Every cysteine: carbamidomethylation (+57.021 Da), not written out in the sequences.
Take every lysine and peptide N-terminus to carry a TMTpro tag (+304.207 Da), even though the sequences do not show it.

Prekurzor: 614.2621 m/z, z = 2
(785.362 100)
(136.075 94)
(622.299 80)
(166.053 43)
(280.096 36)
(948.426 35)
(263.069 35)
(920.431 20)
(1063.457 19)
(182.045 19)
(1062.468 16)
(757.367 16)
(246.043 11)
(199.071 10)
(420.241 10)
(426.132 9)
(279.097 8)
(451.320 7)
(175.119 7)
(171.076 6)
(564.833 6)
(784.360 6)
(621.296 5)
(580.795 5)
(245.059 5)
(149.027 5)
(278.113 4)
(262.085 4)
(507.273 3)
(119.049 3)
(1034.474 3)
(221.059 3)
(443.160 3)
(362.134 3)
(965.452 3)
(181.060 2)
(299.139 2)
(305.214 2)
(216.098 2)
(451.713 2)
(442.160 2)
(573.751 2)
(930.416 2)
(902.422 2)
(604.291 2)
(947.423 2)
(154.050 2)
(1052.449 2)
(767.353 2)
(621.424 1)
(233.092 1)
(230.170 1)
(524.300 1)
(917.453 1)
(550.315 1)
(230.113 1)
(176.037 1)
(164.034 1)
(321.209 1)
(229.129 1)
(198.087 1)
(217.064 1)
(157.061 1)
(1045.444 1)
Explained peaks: 136.075 is Imm-Y, 166.053 is y1, 216.098 is y2-CH4SO, 262.085 is y2-H2O, 263.069 is y2-NH3, 278.113 is int. YN, 279.097 is int. DY, 280.096 is y2, 305.214 is whole tag, 420.241 is b1, 426.132 is y3-NH3, 442.160 is int. DYY, 443.160 is y3, 507.273 is b2, 604.291 is b3-H2O, 622.299 is b3, 757.367 is a4, 767.353 is b4-H2O, 785.362 is b4, 920.431 is a5, 930.416 is b5-H2O, 948.426 is b5, 1034.474 is a6, 1045.444 is b6-NH3, 1062.468 is b6
Peptide: DSDYYNM[Oxidation] (99%)
PTMs: oxidation on M7
Molecular formula: C46[13C]7H75N9[15N]2O20S
Monoisotopic mass: 1226.5086 Da
Precursor error: +0.8 ppm
Explained intensity: 77%
Cleavages seen: 6 of 6
Source protein: AP-2 complex subunit beta (Ap2b1, Q9DBG3)
Residues: 273-279
Cleavage: one end was not made by the enzyme
Order not shown by the fragments: none

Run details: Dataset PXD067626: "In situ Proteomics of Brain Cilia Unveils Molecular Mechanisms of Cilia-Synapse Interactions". Species sampled: Mus musculus. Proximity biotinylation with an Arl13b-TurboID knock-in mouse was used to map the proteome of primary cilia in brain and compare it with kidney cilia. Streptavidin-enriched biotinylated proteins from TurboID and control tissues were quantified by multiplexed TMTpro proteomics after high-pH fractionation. Conditions of this sample: extract: streptavidin-enriched biotinylated proteins. The digestion used trypsin. The experiment used HCD for fragmentation.